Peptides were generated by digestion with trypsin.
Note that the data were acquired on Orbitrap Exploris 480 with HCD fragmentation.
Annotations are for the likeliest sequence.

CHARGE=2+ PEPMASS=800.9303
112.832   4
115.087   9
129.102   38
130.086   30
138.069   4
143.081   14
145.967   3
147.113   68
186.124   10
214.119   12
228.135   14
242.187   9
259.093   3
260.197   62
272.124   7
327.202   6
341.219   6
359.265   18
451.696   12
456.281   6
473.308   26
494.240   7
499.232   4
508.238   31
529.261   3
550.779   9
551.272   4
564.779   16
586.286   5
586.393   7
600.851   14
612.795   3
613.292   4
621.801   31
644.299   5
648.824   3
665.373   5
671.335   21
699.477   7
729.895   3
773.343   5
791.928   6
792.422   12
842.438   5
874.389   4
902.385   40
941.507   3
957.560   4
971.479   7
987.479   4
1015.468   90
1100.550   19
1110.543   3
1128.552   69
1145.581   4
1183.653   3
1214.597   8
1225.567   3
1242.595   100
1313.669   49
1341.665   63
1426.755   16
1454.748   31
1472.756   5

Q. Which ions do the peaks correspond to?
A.
* 147.11 = y1 +K
* 260.20 = y2 +L
* 359.27 = y3 +V
* 473.31 = y4 +N
* 586.39 = y5 +I
* 699.48 = y6 +L
* 957.56 = y8 +EE
* 600.85 = y10++ +SR
* 665.37 = y11++ +E
* 729.90 = y12++ +E
* 143.08 = b2 +AA
* 272.12 = b3 +E
* 644.30 = b6 +ESR
* 773.34 = b7 +E
* 902.39 = b8 +E
* 451.70 = b8++
* 1015.47 = b9 +L
* 508.24 = b9++
* 1128.55 = b10 +I
* 564.78 = b10++
* 1242.60 = b11 +N
* 621.80 = b11++
* 1341.67 = b12 +V
* 671.34 = b12++
* 1454.75 = b13 +L
* 129.10 = y1-H2O
* 130.09 = y1-NH3
* 242.19 = y2-H2O
* 456.28 = y4-NH3
* 499.23 = b9-H2O++
* 1110.54 = b10-H2O
* 1225.57 = b11-NH3
* 612.80 = b11-H2O++
* 613.29 = b11-NH3++
* 115.09 = a2
* 874.39 = a8
* 987.48 = a9
* 1214.60 = a11
* 1313.67 = a12
* 1426.76 = a13
* 791.93 = parent-H2O++
* 792.42 = parent-NH3++
* 186.12 = int(NV-CO)
* 214.12 = int(NV)
* 228.14 = int(IN)
* 259.09 = int(EE)
* 327.20 = int(INV)
* 341.22 = int(LIN)

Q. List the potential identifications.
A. AAEESREELINVLK
Chance of being right: 0.99

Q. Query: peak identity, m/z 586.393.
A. That's y5 at m/z 586.393, in other words the last 5 residues (INVLK), charge 1+.